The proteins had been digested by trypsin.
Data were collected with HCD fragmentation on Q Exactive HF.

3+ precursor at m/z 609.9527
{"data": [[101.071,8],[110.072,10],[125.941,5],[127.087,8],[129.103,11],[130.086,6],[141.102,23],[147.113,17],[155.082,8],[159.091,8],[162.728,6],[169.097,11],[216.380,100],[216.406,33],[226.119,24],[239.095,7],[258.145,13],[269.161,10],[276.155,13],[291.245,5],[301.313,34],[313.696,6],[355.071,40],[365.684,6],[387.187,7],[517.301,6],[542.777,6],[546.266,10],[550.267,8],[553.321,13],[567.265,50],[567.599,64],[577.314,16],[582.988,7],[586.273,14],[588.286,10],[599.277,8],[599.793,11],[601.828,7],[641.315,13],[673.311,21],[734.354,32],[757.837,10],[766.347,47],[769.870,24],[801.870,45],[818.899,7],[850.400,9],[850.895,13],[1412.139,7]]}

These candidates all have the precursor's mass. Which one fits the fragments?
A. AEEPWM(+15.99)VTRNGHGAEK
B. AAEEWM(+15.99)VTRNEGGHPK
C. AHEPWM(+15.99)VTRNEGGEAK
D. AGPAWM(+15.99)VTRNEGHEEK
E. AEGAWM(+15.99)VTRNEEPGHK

D - AGPAWM(+15.99)VTRNEGHEEK. b and y ions matched in the spectrum: 2 for A, 1 for B, 1 for C, 10 for D and 1 for E.

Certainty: 98%
Assigned peaks:
ion	m/z
y14^3 iso1	567.599
y14^3	567.265
y12^2	766.347
y13^2	801.870
y12-64^2	734.354
y13-64^2	769.870
b3	226.119
y11^2	673.311
y1	147.113
y15^3	586.273
y14^2 iso1	850.895
y2-18	258.145
y2	276.155
y11-64^2	641.315
y10^2	599.793
y1-18	129.103
y12-17^2	757.837
Imm-H	110.072
y14^2	850.400
a2	101.071
Imm-W	159.091
y5	599.277
y9^2	550.267
y3-18	387.187
y1-17	130.086